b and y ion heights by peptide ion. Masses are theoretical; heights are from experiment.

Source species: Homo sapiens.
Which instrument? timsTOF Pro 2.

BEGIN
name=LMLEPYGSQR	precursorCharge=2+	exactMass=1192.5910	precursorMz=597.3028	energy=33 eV
m/z	I [%]	Annotation
245.1318	16	b2
358.2159	17	b3
390.2096	11	y3
447.2310	14	y4
487.2585	10	b4
610.2944	19	y5
707.3471	100	y6
836.3897	15	y7
949.4738	27	y8
1080.5143	6	y9
END

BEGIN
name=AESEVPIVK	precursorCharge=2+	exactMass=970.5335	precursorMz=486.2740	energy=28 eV
m/z	I [%]	Annotation
246.1812	58	y2
288.1190	100	b3
456.3181	95	y4
555.3865	66	y5
684.4291	55	y6
771.4611	75	y7
END

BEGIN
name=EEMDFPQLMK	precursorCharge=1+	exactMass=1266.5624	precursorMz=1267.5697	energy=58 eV
m/z	I [%]	Annotation
616.3487	100	y5
652.2283	14	b5
763.4171	64	y6
990.4237	15	b8
1009.4846	28	y8
END

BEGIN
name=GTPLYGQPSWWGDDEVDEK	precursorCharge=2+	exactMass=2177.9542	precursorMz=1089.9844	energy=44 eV
m/z	I [%]	Annotation
256.1292	25	b3
369.2133	59	b4
391.1823	14	y3
532.2766	75	b5
589.2980	59	b6
717.3566	100	b7
734.3203	57	y6
814.4094	27	b8
849.3472	12	y7
901.4414	16	b9
906.3687	30	y8
1092.4480	56	y9
1273.6000	12	b11
END

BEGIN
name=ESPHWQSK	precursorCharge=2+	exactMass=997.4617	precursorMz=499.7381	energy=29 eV
m/z	I [%]	Annotation
362.2034	10	y3
451.1936	14	b4
548.2827	100	y4
637.2729	9	b5
685.3416	72	y5
765.3315	41	b6
782.3944	49	y6
852.3635	17	b7
END

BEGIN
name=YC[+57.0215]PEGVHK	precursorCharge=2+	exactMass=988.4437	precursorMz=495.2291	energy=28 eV
m/z	I [%]	Annotation
284.1717	24	y2
324.1013	22	b2
440.2616	28	y4
569.3042	35	y5
666.3569	100	y6
826.3876	19	y7
END

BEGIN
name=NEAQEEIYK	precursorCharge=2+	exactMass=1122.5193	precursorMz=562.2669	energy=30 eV
m/z	I [%]	Annotation
244.0928	45	b2
310.1761	64	y2
315.1299	43	b3
423.2602	100	y3
552.3028	51	y4
572.2311	21	b5
681.3454	29	y5
701.2737	93	b6
809.4039	65	y6
814.3577	38	b7
880.4411	78	y7
977.4211	34	b8
1009.4836	33	y8
END

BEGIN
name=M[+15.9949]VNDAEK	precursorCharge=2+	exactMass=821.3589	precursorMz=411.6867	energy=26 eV
m/z	I [%]	Annotation
276.1554	13	y2
347.1925	49	y3
462.2195	23	y4
476.1810	10	b4
576.2624	100	y5
675.3308	38	y6
676.2607	30	b6
END

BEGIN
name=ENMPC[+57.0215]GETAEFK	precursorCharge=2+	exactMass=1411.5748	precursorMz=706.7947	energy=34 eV
m/z	I [%]	Annotation
244.0928	9	b2
375.1333	57	b3
423.2238	100	y3
472.1860	34	b4
494.2609	61	y4
595.3086	8	y5
781.3727	18	y7
941.4033	18	y8
1038.4561	60	y9
END

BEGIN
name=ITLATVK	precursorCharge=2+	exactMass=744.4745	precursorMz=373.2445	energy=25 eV
m/z	I [%]	Annotation
215.1390	42	b2
246.1812	18	y2
328.2231	13	b3
347.2289	64	y3
418.2660	100	y4
531.3501	43	y5
632.3978	99	y6
END

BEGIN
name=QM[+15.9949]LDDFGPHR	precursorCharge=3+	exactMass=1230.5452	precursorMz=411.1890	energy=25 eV
m/z	I [%]	Annotation
233.6297	53	y4++
276.1013	48	b2
307.1639	39	y5++
312.1779	56	y2
364.6774	45	y6++
389.1853	24	b3
409.2306	80	y3
422.1908	43	y7++
466.2521	100	y4
478.7329	32	y8++
613.3205	45	y5
619.2392	20	b5
728.3475	66	y6
843.3744	19	y7
END